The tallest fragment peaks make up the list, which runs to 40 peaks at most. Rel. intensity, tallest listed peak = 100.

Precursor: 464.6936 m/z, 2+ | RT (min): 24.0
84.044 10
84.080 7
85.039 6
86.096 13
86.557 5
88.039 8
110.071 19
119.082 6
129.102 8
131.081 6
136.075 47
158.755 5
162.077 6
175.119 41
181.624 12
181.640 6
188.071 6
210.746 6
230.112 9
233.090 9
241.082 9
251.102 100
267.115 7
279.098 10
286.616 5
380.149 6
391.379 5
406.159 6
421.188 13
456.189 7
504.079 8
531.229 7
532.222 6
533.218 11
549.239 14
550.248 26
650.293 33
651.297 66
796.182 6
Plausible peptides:
  DYTQMDR [0.90]
Elemental formula: C37H57N11O15S
Backbone bonds with an ion: 4 of 6
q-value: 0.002
Measured neutral mass: 927.373 Da
Order taken from the database: D1-Y2, M5-D6
Labelled peaks:
  84.044 Q-NH3 immonium
  88.039 a1
  136.075 Y immonium
  175.119 y1
  230.112 int(TQ)
  251.102 a2
  279.098 b2
  380.149 b3
  421.188 y3
  456.189 prec-NH3++
  531.229 y4-H2O
  532.222 y4-NH3
  549.239 y4
  650.293 y5

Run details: Sample source (organism): Arabidopsis thaliana. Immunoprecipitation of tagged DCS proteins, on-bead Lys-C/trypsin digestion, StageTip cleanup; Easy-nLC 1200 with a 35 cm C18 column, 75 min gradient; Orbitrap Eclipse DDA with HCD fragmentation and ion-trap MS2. Digestion enzyme: trypsin. Fragmentation method: HCD.